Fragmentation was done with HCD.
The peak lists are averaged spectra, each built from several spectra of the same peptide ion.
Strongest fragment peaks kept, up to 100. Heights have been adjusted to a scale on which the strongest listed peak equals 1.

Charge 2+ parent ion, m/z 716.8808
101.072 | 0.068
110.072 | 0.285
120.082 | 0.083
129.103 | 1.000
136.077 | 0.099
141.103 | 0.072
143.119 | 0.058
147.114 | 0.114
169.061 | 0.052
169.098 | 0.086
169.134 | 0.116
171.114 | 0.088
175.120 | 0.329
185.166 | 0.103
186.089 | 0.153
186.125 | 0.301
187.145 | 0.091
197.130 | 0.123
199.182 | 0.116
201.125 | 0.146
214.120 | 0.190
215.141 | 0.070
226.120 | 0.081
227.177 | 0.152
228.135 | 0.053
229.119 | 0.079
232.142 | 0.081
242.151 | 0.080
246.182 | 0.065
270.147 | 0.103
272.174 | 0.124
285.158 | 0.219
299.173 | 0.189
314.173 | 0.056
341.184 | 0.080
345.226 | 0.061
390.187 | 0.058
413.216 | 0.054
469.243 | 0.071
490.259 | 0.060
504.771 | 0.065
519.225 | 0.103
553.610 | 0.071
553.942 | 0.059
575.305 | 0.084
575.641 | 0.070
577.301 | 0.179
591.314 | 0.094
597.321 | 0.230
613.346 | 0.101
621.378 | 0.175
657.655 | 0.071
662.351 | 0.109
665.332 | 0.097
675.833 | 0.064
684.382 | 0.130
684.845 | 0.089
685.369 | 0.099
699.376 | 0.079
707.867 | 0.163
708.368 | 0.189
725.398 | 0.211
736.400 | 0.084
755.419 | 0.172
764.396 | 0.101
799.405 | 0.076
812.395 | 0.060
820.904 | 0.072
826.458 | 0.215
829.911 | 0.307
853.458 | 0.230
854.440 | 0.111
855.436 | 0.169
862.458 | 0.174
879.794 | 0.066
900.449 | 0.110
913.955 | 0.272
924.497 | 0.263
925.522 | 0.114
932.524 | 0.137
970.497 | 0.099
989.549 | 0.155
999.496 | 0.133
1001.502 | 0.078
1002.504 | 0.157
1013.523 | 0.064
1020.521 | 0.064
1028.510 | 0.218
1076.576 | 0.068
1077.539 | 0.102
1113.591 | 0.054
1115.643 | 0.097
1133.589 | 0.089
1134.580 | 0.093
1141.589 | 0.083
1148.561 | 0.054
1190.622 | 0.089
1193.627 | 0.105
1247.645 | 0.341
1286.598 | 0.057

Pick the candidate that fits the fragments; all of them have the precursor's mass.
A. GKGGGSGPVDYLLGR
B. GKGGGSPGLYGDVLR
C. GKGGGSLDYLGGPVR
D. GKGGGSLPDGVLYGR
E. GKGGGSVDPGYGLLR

Option A. Matched b and y ions stand at 12 for A, 7 for B, 7 for C, 8 for D and 9 for E.

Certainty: firm
Interpreted peaks: 136.077 [imm. Y] | 169.098 [b2-NH3] | 175.120 [y1] | 186.125 [b2] | 226.120 [b3-NH3] | 232.142 [y2] | 341.184 [SGPV internal] | 345.226 [y3] | 621.378 [y5] | 708.368 [prec-NH3 2+] | 736.400 [y6] | 812.395 [b10] | 932.524 [y8] | 989.549 [y9] | 1076.576 [y10] | 1190.622 [y12] | 1247.645 [y13]